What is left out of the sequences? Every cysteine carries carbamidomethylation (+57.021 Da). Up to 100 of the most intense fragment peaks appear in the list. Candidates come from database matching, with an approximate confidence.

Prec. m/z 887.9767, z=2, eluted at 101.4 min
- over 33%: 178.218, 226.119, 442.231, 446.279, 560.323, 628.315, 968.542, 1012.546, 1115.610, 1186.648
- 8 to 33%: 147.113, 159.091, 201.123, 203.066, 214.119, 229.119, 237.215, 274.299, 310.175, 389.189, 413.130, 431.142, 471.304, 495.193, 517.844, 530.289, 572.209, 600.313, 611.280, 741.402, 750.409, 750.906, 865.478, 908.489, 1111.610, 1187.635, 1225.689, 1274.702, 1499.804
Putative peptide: KFPQYVFGQAFTTLK [90%]
PTMs: none
Chemical formula: C87H127N19O21
Precursor error: -3.7 ppm
Matched intensity: 21%
Observed mass: 1773.939 Da
Residues whose order the peaks leave open: K1-F2, P3-Q4, G8-L14
Labelled peaks: 147.113 -> y1, 865.478 -> y8, 1012.546 -> y9, 1111.610 -> y10, 1274.702 -> y11, 1499.804 -> y13, 750.409 -> y13++, 741.402 -> y13-H2O++, 750.906 -> y13++ isotope

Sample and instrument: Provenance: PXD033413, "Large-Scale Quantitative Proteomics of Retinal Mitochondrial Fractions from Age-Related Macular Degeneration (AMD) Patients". The sample under study is from Homo sapiens. Conditions of this sample: material: retinal pigment epithelium, organelle-enriched fraction; clinical group: early AMD (Minnesota Grading System stage 2). Digestion of the proteins employed trypsin. The peptides were measured on Orbitrap Fusion Lumos.